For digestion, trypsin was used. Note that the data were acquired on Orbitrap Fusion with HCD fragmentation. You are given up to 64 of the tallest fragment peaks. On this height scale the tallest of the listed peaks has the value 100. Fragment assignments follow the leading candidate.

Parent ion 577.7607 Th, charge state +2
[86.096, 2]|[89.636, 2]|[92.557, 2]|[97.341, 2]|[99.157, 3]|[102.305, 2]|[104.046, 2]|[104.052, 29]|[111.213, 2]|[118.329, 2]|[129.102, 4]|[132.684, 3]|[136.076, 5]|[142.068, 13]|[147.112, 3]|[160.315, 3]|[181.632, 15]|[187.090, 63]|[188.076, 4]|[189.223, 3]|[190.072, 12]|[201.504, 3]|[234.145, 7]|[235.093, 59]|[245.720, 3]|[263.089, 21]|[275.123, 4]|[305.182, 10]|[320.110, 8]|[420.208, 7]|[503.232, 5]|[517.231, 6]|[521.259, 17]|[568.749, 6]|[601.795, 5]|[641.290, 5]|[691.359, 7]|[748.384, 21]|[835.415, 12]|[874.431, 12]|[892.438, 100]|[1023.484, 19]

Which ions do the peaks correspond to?
892.438 y10, 235.093 a2, 104.052 immonium M, 748.384 y8, 263.089 b2, 1023.484 y11, 521.259 y5, 835.415 y9, 874.431 y10-H2O, 305.182 y3, 320.110 b3, 420.208 y4, 691.359 y7, 234.145 y2, 503.232 y11-H2O++, 129.102 y1-H2O, 147.112 y1, 86.096 immonium L/I

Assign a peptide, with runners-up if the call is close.
MMGSGGLTDASK (high, 99%)

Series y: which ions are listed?
y1, y2, y3, y4, y5, y7, y8, y9, y10 and y11.

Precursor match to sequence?
m/z (calc) = 577.7626; error = -3.4 ppm.

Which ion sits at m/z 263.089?
Peak m/z 263.089 -> b2: the first 2 residues (MM), charge 1+.